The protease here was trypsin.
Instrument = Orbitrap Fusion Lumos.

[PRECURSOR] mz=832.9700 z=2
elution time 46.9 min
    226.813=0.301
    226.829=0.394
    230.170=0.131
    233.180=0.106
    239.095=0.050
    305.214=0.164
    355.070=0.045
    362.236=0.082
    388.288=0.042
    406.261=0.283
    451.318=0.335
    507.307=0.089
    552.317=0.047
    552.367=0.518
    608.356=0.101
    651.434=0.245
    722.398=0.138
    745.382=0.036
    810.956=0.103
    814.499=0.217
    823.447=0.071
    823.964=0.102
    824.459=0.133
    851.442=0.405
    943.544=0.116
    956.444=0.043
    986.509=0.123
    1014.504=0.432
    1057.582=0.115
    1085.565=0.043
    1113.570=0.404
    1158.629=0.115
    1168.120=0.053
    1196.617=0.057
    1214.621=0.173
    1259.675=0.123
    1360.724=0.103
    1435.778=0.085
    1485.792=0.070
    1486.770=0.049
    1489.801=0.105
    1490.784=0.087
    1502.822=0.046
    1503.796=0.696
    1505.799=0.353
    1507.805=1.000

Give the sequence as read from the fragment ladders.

The precursor m/z of 832.9700 at charge 2+ translates to a neutral mass of 1663.925 Da.

Here is the y series, read from the C-terminus and starting from water plus a proton (19.018):
y1 451.318: +432.300 = K(+304.21)
y2 552.367: +101.049 = T
y3 651.434: +99.067 = V
y4 814.499: +163.065 = Y
y5 943.544: +129.045 = E
y6 1057.582: +114.038 = N
y7 1158.629: +101.047 = T
y8 1259.675: +101.046 = T
The gap from the last y ion to the whole peptide (MH+) is 405.26, which corresponds to T with the terminal +304.21

b series, read from the N-terminus, beginning at a proton (1.007):
b1 406.261: +405.254 = T with the terminal +304.21
b2 507.307: +101.046 = T
b3 608.356: +101.049 = T
b4 722.398: +114.042 = N
b5 851.442: +129.044 = E
b6 1014.504: +163.062 = Y
b7 1113.570: +99.066 = V
b8 1214.621: +101.051 = T
MH+ - H2O - last b ion: 432.30 = K(+304.21)

For the matched peptide, [+304.2071]-TTTNEYVTK[+304.2071], the calculated mass is 1663.928 Da.

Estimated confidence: 99%
Fragment assignments:
305.214: tag ion
406.261: b1
451.318: y1
507.307: b2
552.367: y2
608.356: b3
651.434: y3
722.398: b4
814.499: y4
823.447: a5
823.964: prec-H2O++
824.459: prec-NH3++
851.442: b5
943.544: y5
986.509: a6
1014.504: b6
1057.582: y6
1113.570: b7
1158.629: y7
1196.617: b8-H2O
1214.621: b8
1259.675: y8